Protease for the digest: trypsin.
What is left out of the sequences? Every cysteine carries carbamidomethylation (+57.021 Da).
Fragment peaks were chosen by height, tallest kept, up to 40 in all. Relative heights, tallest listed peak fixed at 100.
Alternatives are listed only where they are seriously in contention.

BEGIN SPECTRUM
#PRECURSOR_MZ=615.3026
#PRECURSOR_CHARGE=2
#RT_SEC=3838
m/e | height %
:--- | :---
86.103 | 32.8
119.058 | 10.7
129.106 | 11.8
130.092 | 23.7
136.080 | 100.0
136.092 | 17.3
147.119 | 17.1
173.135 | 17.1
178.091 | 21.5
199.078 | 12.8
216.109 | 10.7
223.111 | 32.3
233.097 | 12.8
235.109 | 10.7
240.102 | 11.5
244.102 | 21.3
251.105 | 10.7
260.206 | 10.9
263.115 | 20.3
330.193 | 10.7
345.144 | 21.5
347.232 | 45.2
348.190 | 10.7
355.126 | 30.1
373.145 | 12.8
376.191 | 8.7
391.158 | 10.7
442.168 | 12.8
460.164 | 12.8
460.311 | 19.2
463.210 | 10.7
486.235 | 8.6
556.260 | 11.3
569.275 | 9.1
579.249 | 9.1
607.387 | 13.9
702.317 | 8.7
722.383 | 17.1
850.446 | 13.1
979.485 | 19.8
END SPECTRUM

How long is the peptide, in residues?
The peptide has 10 residues.

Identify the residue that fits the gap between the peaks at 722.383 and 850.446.
Here the gap is 128.063, a match for glutamine (Q) with its residue mass of 128.059.

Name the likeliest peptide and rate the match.
YSEQDFISLK (secure)

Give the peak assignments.
129.106 (y1-H2O), 136.080 (a1), 223.111 (a2), 233.097 (b2-H2O), 251.105 (b2), 260.206 (y2), 330.193 (y3-NH3), 345.144 (internal SEQ), 347.232 (y3), 348.190 (internal FIS), 376.191 (internal DFI), 391.158 (internal QDF), 460.164 (internal SEQD), 460.311 (y4), 607.387 (y5), 722.383 (y6), 850.446 (y7), 979.485 (y8)

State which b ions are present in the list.
b2.